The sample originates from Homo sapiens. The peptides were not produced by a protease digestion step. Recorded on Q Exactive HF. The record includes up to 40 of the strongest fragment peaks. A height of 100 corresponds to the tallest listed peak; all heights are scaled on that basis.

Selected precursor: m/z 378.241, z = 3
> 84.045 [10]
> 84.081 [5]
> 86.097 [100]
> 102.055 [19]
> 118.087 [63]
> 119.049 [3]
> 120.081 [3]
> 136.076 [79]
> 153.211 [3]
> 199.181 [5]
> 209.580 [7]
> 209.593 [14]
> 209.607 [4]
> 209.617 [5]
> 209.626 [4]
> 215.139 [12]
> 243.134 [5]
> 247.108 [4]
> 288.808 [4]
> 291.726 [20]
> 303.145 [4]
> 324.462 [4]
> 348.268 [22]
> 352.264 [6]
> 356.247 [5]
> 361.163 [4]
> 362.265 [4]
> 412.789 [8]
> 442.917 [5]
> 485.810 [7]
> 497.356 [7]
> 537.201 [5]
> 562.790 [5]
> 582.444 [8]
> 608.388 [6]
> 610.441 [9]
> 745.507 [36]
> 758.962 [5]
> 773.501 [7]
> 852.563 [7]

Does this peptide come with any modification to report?
Modifications to report: none.

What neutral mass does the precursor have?
Take the m/z, subtract 1.00728, multiply what remains by 3, and you get 1131.701 Da.

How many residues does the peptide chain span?
9 residues long.

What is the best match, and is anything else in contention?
{"RVKLILEYV": 0.90, "LKRIVIEYV": 0.05}
More than one sequence is compatible with the scan.

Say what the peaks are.
* 118.09 = y1
* 497.36 = b4
* 610.44 = b5
* 362.27 = b6++
* 852.56 = b7
* 120.08 = b2-NH3++
* 582.44 = a5
* 215.14 = int LE-CO
* 243.13 = int LE
* 84.05 = imm E-H2O
* 84.08 = imm K-NH3
* 86.10 = imm L/I
* 102.06 = imm E
* 136.08 = imm Y